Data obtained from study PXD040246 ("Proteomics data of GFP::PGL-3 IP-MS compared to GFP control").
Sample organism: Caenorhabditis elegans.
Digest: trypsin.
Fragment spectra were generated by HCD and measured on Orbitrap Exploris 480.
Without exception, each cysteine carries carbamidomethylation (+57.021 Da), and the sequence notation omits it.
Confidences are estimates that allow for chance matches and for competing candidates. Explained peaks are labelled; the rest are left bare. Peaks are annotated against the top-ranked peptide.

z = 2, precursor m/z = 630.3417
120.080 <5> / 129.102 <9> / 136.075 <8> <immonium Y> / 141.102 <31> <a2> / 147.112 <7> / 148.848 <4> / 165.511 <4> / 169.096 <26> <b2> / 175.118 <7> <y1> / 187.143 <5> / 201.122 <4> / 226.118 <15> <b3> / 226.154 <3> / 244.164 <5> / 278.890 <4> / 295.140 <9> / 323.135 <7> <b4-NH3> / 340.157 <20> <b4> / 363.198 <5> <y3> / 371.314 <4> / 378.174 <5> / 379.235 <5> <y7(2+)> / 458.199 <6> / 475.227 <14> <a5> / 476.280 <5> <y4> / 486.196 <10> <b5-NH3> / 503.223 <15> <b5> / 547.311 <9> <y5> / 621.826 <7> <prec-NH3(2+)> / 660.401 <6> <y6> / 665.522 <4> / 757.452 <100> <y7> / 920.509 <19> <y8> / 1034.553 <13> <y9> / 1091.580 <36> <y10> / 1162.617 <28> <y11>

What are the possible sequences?
PAGNYPLALTSR, probability 99%